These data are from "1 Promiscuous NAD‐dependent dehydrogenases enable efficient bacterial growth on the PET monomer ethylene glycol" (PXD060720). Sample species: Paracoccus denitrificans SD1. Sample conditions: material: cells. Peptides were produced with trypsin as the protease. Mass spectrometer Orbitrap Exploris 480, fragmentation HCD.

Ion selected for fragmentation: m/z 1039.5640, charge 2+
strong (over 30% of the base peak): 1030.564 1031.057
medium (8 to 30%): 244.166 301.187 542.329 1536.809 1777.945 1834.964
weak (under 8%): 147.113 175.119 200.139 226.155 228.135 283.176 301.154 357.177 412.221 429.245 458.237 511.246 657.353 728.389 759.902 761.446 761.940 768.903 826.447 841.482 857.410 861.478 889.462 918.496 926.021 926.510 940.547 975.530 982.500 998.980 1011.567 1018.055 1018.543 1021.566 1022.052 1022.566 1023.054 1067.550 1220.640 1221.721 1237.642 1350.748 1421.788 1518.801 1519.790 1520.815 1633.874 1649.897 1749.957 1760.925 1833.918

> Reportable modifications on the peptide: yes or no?
The answer is no.

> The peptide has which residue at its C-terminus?
Lysine, written K.

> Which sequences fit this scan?
QVEAESGRPIAVLADLQGPK
Chance of being right: 99%

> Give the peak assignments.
{"y1": 147.11, "a2": 200.14, "y2-18": 226.16, "b2": 228.14, "y2": 244.17, "y3-18": 283.18, "y3": 301.19, "b3": 357.18, "y4-17": 412.22, "y4": 429.25, "y5": 542.33, "y6": 657.35, "y7": 728.39, "b15-18^2+": 759.90, "y15^2+": 761.45, "b15^2+": 768.90, "y8": 841.48, "b8": 857.41, "y17^2+": 861.48, "b17^2+": 889.46, "y18^2+": 926.02, "y9": 940.55, "y19^2+": 975.53, "y10": 1011.57, "prec-18^2+": 1030.56, "prec-17^2+": 1031.06, "b10": 1067.55, "b12-17": 1220.64, "y12": 1221.72, "b12": 1237.64, "b13": 1350.75, "b14": 1421.79, "b15-18": 1518.80, "b15-17": 1519.79, "b15": 1536.81, "y16-17": 1633.87, "b16": 1649.90, "a17": 1749.96, "b17-17": 1760.93, "b17": 1777.95, "b18": 1834.96}

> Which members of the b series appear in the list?
b2, b3, b8, b10, b12, b13, b14, b15, b16, b17 and b18.

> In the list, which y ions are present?
y1, y2, y3, y4, y5, y6, y7, y8, y9, y10, y12, y15, y17, y18 and y19.

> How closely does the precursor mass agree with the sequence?
The m/z should be 1039.5657 in theory, so the error is -1.6 ppm.